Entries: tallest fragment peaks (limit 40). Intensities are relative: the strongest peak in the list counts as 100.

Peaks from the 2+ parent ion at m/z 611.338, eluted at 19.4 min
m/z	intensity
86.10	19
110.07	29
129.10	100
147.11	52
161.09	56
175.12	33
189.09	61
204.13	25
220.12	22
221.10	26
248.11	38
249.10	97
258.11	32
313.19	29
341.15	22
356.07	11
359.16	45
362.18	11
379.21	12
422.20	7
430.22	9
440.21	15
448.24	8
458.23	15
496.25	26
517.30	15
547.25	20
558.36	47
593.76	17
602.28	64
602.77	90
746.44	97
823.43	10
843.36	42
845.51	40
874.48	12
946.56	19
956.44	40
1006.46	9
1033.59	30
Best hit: TSSTVSTPSKVK 0.99
Modified residues: none
Chemical formula: C51H92N14O20
Calculated monoisotopic mass: 1220.6612 Da
Explained intensity: 47%
Backbone bonds with an ion: 6 of 11
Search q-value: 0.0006
Species: Mus musculus
Fragment assignments:
147.11  y1
558.36  y5
746.44  y7
845.51  y8
946.56  y9
1033.59  y10
517.30  y10²⁺
189.09  b2
129.10  y1-H2O
258.11  b3-H2O
359.16  b4-H2O
458.23  b5-H2O
161.09  a2
313.19  int. PSK

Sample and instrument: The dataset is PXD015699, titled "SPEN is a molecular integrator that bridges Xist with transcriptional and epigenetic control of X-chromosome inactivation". The sample under study is from Mus musculus. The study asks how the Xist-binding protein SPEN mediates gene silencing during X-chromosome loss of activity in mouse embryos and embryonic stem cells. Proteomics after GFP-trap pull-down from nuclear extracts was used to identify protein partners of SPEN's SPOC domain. The sample: material: nuclear extract; extract: GFP-trap immunoprecipitate. Proteins were subjected to digestion with trypsin. Spectra were acquired by HCD fragmentation; the instrument was Q Exactive HF-X.